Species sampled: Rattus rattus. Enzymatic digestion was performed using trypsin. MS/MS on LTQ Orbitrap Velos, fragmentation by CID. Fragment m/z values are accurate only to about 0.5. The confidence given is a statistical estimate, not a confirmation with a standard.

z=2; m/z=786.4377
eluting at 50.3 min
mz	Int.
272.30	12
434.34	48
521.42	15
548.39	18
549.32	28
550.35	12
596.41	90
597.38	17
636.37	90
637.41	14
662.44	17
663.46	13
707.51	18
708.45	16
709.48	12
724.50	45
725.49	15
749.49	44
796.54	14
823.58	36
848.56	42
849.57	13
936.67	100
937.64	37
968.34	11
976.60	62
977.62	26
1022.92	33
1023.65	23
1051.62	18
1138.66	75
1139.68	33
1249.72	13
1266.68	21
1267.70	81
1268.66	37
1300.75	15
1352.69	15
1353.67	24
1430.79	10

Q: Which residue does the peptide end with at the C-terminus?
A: Arginine [R].

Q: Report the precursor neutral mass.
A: In daltons, 1570.861, from (m/z − 1.00728) × 2.

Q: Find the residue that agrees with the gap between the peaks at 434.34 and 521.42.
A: A difference of 87.08 is observed; it matches serine (S), residue mass 87.03.

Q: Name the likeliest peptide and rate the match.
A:
1. [+304.2054]-ESDLVQPINPR, 99%

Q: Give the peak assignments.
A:
936.67: y8
636.37: b3
596.41: y5
1138.66: y10
976.60: b6
434.34: b1
724.50: y6
749.49: b4
848.56: b5
937.64: y8+i
823.58: y7
1139.68: y10+i
977.62: b6+i
1051.62: y9
707.51: y6-NH3
597.38: y5+i
521.42: b2
1300.75: b9
725.49: y6+i
637.41: b3+i
849.57: b5+i
272.30: y2

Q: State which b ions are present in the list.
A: b1, b2, b3, b4, b5, b6 and b9.